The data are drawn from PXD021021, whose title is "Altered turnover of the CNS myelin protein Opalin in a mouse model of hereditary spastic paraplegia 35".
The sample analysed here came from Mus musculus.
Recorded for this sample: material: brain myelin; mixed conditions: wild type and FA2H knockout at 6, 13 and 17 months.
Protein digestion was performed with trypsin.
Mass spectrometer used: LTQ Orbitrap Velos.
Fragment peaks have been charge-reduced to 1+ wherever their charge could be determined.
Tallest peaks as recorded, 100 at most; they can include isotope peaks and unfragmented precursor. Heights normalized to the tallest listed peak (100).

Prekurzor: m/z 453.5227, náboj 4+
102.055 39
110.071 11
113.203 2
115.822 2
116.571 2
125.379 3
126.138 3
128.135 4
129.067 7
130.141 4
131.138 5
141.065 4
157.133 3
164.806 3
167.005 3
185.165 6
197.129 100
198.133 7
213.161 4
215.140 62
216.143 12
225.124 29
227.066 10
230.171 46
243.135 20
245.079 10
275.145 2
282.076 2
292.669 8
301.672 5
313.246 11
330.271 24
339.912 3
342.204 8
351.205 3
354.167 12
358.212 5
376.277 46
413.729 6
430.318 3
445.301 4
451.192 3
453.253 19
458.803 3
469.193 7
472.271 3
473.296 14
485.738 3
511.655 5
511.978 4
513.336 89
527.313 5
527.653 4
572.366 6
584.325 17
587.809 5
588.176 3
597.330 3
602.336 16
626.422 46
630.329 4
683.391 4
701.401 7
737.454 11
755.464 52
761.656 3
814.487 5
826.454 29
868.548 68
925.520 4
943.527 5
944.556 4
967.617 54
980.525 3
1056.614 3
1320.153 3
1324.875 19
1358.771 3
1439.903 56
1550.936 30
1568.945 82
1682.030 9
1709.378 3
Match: ELEDK[TMT6plex]VIELHK[TMT6plex]
Confidence: 0.99
Mods: a TMT 6/10/11-plex tag on K5 and a TMT 6/10/11-plex tag on K11 | Error: +0.6 ppm | Backbone bonds with an ion: 10 of 10 | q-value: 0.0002
Annotated peaks:
513.336	y2
1568.945	y9
868.548	y5
215.140	a2
1439.903	y8
967.617	y6
755.464	y4
626.422	y3
376.277	y1
230.171	intact tag
102.055	a1
1550.936	y9-H2O
826.454	b5-H2O
225.124	b2-H2O
243.135	b2
1324.875	y7
584.325	b8-H2O(2+)
602.336	internal EDK[TMT6plex]
473.296	internal DK[TMT6plex]
216.143	a2 isotope
354.167	b3-H2O
737.454	y4-H2O
110.071	imm(H)
227.066	internal ED-H2O
245.079	internal ED
1682.030	y10
342.204	internal VIE
469.193	b4-H2O
701.401	internal EDK[TMT6plex]V
413.729	b5-H2O(2+)
572.366	internal DK[TMT6plex]V
185.165	internal VI-CO
131.138	tag reporter
943.527	b6
213.161	internal VI
445.301	internal DK[TMT6plex]-CO
128.135	tag reporter
925.520	b6-H2O
130.141	tag reporter
472.271	b6(2+)
1056.614	b7